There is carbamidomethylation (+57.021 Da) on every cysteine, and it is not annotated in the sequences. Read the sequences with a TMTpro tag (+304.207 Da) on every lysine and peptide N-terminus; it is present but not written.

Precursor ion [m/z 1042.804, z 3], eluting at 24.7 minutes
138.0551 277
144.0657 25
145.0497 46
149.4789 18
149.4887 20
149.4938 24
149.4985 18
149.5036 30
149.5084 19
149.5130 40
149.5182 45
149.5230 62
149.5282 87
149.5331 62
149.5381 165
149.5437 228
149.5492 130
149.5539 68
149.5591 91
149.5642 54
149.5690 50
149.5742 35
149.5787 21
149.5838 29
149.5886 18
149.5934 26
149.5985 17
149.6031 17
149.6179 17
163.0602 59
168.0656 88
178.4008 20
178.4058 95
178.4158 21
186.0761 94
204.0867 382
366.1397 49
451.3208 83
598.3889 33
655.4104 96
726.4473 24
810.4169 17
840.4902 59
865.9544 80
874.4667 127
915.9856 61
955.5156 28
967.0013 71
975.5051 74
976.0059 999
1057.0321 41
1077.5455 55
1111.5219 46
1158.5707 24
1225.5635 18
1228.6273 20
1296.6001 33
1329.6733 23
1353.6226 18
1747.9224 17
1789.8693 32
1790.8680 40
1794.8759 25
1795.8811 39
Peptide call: N(HexNAc2Hex6)TSWDNAGFK
Reliability: 90%
Mods: an N-glycan of composition HexNAc2Hex6 on N1
Molecular formula: C118[13C]14H206N18[15N]4O63
Calculated monoisotopic mass: 3125.3943 Da
Intensity explained: 53%
Source protein: Disintegrin and metalloproteinase domain-containing protein 17 (ADAM17, P78536)
Position in protein: 264-273
Neutral mass: 3125.390 Da
Order not shown by the fragments: S3-W4
Assignments:
451.3208 → y1
598.3889 → y2
655.4104 → y3
726.4473 → y4
840.4902 → y5
955.5156 → y6
1228.6273 → y8
1329.6733 → y9
138.0551 → HexNAc fragment oxonium
144.0657 → HexNAc fragment oxonium
168.0656 → HexNAc-2H2O oxonium
186.0761 → HexNAc-H2O oxonium
204.0867 → HexNAc oxonium
366.1397 → HexHexNAc oxonium
874.4667 → Y0(2+)
976.0059 → Y1(2+)
1077.5455 → Y2(2+)
1158.5707 → Y3(2+)
1747.9224 → Y0

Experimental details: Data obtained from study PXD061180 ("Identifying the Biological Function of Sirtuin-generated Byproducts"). The biological source of the sample is Homo sapiens. Sample details: strain: HCT116; material: cell lysate; extract: soluble fraction after 48-58 °C heat gradient; multiplexed treatments: water control, O-acetyl-ADP-ribose, ADP-ribose, nicotinamide, NAD, AMP (1 mM each). Protease used: trypsin. How were the spectra acquired? On Orbitrap Fusion Lumos, using HCD.